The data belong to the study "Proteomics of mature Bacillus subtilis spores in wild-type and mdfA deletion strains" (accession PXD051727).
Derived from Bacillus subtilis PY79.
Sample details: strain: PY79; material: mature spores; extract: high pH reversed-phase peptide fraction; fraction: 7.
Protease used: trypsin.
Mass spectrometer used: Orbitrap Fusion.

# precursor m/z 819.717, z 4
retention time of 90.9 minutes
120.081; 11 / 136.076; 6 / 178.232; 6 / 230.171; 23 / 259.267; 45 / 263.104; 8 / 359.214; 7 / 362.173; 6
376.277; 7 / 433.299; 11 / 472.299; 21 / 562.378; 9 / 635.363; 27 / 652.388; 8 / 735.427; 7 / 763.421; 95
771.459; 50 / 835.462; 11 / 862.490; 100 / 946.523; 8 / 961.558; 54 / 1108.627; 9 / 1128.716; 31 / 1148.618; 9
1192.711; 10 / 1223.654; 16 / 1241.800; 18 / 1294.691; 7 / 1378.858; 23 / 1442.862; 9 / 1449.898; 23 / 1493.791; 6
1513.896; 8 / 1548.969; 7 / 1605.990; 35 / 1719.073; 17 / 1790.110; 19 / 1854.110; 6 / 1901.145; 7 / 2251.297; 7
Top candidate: [+229.1629]-EIYQVVFDAQALGVAHIK[+229.1629]PGM[+15.9949]TGK[+229.1629]
Estimated confidence: 0.99
Calculated mass: 3274.8356 Da
Bonds covered: 17 of 23
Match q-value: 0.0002
Observed mass: 3274.839 Da
Order not shown by the fragments: L12-V14, H16-I17, P19-T22
Fragment matches:
862.490	b5
763.421	b4
961.558	b6
771.459	y6-CH4SO
1605.990	y12-CH4SO
1128.716	y7-CH4SO
635.363	b3
1378.858	y9-CH4SO
1449.898	y10-CH4SO
230.171	cleaved tag
472.299	b2
1790.110	y14-CH4SO
1241.800	y8-CH4SO
1719.073	y13-CH4SO
1223.654	b8
835.462	y6
120.081	imm(F)
433.299	y2
1192.711	y7
1108.627	b7
1442.862	y9
263.104	FD internal
1513.896	y10
359.214	b1
376.277	y1
1294.691	b9
2251.297	y18-CH4SO
735.427	a4
1548.969	y11-CH4SO
362.173	VFD internal
1854.110	y14
1493.791	b11
136.076	imm(Y)